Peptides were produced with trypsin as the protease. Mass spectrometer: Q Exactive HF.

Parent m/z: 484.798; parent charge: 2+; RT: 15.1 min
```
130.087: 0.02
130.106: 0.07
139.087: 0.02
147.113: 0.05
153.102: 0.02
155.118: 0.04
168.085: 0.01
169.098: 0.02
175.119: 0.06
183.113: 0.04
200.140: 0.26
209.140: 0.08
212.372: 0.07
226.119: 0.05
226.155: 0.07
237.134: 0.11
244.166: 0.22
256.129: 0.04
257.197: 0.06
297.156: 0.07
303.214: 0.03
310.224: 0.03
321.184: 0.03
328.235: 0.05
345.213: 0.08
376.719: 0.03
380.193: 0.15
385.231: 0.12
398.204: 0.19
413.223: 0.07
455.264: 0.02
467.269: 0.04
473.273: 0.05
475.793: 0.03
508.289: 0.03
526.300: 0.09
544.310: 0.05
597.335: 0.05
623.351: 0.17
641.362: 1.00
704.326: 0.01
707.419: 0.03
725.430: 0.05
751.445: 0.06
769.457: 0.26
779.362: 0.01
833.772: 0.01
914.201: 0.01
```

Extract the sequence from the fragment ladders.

The precursor at m/z 484.798 with charge 2+ has a neutral mass of 967.581 Da.

For the y series, read from the C-terminus and start from water plus a proton (19.018):
y1 147.113: +128.095 = K
y2 244.166: +97.053 = P
y3 345.213: +101.047 = T
y ion 473.273: +128.060 = a gap that could be Q, or A + G
y ion 544.310: +71.037 = A
y ion 641.362: +97.052 = P
y ion 769.457: +128.095 = K
Last y ion to whole peptide (MH+): 199.13 = a gap that could be A + K

b ions, from the N-terminus, starting at a proton (1.007):
b2 200.140: +199.133 = a gap that could be A + K
b3 328.235: +128.095 = K
b ion 725.430: +397.195 = a gap that this step does not resolve
Gap from the last b ion to MH+ - H2O: 225.15 = a gap that could be K + P

Putting the steps together: <199.133>KPA<128.060>TPK. This is not a full sequence.

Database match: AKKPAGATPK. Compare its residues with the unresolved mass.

199.133 = AK (calculated 199.132)
128.060 = GA (calculated 128.059)
The whole peptide comes to 967.581 Da, against 967.581 measured.

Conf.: very strong, 99%
Peak labels:
| m/z | ion |
|---|---|
| 641.362 | y(7) |
| 200.140 | b(2) |
| 769.457 | y(8) |
| 244.166 | y(2) |
| 398.204 | PAGAT internal |
| 623.351 | y(7)-18 |
| 385.231 | y(8)(2+) |
| 526.300 | y(6)-18 |
| 345.213 | y(3) |
| 297.156 | PAGA internal |
| 226.155 | y(2)-18 |
| 257.197 | KK internal |
| 751.445 | y(8)-18 |
| 725.430 | b(8) |
| 328.235 | b(3) |
| 473.273 | y(5) |
| 226.119 | PAG internal |
| 544.310 | y(6) |
| 147.113 | y(1) |
| 183.113 | b(2)-17 |
| 376.719 | y(8)-17(2+) |
| 475.793 | precursor-18(2+) |
| 707.419 | b(8)-18 |
| 321.184 | y(7)(2+) |
| 310.224 | b(3)-18 |
| 130.087 | y(1)-17 |
| 455.264 | y(5)-18 |
| 169.098 | PA internal |